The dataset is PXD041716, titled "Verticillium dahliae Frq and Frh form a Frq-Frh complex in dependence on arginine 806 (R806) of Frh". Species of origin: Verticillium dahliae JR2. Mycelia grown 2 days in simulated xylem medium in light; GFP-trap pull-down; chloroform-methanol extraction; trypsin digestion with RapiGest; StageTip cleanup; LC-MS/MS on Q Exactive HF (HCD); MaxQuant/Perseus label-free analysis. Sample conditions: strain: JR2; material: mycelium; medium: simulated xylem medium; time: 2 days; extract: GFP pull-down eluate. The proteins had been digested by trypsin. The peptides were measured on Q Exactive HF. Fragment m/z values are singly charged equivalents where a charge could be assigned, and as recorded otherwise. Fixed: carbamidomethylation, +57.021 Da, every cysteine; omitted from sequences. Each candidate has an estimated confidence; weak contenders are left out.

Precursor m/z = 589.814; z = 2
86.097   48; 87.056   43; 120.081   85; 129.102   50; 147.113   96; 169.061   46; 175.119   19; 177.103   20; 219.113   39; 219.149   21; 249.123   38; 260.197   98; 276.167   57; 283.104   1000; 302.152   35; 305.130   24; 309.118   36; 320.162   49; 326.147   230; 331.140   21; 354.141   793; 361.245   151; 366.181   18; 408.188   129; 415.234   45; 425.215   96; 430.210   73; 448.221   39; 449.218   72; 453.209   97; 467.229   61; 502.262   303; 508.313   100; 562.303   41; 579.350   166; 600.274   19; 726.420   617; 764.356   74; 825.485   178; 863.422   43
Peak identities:
86.097 imm. L/I
87.056 imm. N
120.081 imm. F
129.102 y1-H2O
147.113 y1
169.061 b2
219.113 internal-FA
249.123 internal-FT
260.197 y2
283.104 b3
302.152 internal-AFT-H2O
320.162 internal-AFT
326.147 a4
354.141 b4
361.245 y3
366.181 internal-FAF
425.215 a5
453.209 b5
467.229 internal-FAFT
508.313 y4
579.350 y5
600.274 b6
726.420 y6
825.485 y7
ID: (-17.03)-QGNAVFAFTLK
Estimated probability: 0.99
Alternative assignments: none in contention
Calculated monoisotopic mass: 1177.6132 Da
Explained intensity: 80%
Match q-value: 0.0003
Order taken from the database: Q1-G2